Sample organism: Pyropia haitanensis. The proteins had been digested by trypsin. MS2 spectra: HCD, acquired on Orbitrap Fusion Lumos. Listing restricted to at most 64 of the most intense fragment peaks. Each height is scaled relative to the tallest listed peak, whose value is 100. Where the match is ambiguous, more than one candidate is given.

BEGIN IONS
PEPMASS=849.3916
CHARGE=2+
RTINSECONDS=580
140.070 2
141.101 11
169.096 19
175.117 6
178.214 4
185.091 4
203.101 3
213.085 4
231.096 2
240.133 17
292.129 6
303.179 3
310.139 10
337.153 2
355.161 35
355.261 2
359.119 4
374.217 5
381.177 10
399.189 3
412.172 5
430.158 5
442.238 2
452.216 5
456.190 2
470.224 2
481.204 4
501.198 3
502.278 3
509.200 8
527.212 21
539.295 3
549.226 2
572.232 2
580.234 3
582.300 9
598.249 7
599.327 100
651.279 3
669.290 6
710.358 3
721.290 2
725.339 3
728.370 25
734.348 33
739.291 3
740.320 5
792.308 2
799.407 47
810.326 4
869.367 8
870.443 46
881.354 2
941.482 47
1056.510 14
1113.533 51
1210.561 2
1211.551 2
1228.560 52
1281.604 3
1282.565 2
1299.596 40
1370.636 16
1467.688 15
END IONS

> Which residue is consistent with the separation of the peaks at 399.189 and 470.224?
Peak-to-peak difference 71.035; matches alanine (A), residue mass 71.037.

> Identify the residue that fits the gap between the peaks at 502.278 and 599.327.
Measured gap 97.049 versus residue mass 97.053: a match to proline (P).

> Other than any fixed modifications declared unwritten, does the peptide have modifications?
None to report.

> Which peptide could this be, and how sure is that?
ETPAADGDAAAEPGAAQR (near certain, 99%)

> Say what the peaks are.
169.10 → internal-PA
175.12 → y1
203.10 → a2
213.09 → b2-H2O
231.10 → b2
240.13 → internal-PAA
303.18 → y2
310.14 → b3-H2O
355.16 → internal-PAAD
359.12 → internal-ADGD
374.22 → y3
381.18 → b4-H2O
399.19 → b4
452.22 → b5-H2O
470.22 → b5
502.28 → y5
527.21 → internal-PAADGD
582.30 → y6-NH3
599.33 → y6
710.36 → y7-H2O
725.34 → y16-H2O^2+
728.37 → y7
734.35 → y16^2+
739.29 → b8-H2O
799.41 → y8
810.33 → b9-H2O
870.44 → y9
941.48 → y10
1056.51 → y11
1113.53 → y12
1228.56 → y13
1282.57 → y14-NH3
1299.60 → y14
1370.64 → y15
1467.69 → y16

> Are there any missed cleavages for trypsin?
Count: 0.

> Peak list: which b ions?
b2, b4 and b5.